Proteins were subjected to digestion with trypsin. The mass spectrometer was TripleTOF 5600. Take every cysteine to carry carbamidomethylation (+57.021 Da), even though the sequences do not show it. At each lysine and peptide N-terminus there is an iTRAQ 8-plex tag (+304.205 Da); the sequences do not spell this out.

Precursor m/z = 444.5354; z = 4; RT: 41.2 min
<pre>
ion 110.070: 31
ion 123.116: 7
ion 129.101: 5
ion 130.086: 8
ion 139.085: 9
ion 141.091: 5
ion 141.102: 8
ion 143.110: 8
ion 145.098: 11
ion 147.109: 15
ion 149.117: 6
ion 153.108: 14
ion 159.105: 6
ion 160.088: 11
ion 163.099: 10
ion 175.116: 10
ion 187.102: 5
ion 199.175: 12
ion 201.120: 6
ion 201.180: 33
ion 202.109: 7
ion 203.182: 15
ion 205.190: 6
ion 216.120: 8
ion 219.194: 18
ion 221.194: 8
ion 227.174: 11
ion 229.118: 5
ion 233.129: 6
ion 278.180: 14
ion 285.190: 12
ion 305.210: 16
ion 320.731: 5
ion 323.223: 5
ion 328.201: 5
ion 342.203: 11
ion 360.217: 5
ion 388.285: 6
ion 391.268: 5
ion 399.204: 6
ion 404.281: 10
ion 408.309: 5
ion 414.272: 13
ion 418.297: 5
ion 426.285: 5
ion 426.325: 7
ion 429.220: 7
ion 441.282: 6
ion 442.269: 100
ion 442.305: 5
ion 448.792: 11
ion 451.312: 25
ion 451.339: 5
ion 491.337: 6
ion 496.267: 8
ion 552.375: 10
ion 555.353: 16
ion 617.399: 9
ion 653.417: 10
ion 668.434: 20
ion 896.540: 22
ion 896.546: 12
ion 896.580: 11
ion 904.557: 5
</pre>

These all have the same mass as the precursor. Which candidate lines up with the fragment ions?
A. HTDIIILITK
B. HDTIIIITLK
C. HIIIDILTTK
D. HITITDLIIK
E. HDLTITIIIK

C, i.e. HIIIDILTTK.

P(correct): 99%
Labelled peaks:
- 110.070: Imm-H
- 278.180: b(2)(2+)
- 305.210: whole tag
- 342.203: internal-IID
- 391.268: b(4)(2+)
- 414.272: a(1)
- 442.269: b(1)
- 451.312: y(1)
- 552.375: y(2)
- 555.353: b(2)
- 653.417: y(3)
- 668.434: b(3)
- 896.546: b(5)